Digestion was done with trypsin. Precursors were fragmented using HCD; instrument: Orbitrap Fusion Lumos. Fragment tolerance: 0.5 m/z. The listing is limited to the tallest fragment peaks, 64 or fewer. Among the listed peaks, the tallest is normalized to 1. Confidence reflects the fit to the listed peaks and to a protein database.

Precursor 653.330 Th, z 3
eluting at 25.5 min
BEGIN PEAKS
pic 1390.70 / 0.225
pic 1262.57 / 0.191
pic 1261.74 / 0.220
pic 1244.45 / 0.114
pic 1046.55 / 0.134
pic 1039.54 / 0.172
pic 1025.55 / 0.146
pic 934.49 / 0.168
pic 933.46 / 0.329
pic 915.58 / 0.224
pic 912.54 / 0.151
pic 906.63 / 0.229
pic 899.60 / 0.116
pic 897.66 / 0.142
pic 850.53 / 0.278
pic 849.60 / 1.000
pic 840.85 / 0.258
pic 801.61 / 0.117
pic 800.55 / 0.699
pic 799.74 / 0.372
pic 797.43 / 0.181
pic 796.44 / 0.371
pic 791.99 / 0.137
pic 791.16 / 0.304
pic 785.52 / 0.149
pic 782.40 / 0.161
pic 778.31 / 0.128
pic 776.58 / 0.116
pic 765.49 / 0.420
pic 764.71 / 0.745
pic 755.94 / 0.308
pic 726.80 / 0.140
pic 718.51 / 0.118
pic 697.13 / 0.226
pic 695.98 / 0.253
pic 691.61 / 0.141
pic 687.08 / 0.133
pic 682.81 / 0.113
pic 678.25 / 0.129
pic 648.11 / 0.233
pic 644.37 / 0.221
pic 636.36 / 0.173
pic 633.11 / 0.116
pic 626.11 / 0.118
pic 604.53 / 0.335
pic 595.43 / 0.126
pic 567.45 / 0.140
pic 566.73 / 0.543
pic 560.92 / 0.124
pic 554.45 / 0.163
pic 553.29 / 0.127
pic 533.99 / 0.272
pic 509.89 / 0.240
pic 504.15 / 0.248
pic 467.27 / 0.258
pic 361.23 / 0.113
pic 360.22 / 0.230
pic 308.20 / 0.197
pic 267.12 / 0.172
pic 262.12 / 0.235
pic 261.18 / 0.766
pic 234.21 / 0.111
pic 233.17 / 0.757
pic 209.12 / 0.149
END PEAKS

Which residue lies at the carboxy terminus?
Residue: lysine (K).

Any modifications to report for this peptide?
Negative.

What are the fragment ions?
262.12 -> y2 +DK | 553.29 -> y4 +YK | 796.44 -> y6 +EN | 933.46 -> y7 +H | 467.27 -> y7(2+) | 1046.55 -> y8 +I | 1261.74 -> y10 +TN | 1390.70 -> y11 +E | 695.98 -> y11(2+) | 764.71 -> y12(2+) +H | 799.74 -> y13(2+) +A | 849.60 -> y14(2+) +V | 261.18 -> b2 +FL | 360.22 -> b3 +V | 912.54 -> b8 | 1025.55 -> b9 +I | 906.63 -> b15(2+) | 233.17 -> a2 | 566.73 -> y14(3+) or b14(3+) | 604.53 -> y15(3+) or b15(3+) | 797.43 -> y6+i | 934.49 -> y7+i | 1262.57 -> y10+i

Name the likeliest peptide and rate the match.
FLVAHETNIHENYKDK (confidence 99%)

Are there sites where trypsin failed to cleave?
1: after K14.

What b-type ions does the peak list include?
b2, b3, b8, b9 and b15.

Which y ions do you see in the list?
y2, y4, y6, y7, y8, y10, y11, y12, y13 and y14.

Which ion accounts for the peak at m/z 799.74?
The peak at m/z 799.74 is the ion y13(2+), which here means the last 13 residues (AHETNIHENYKDK), charge 2+.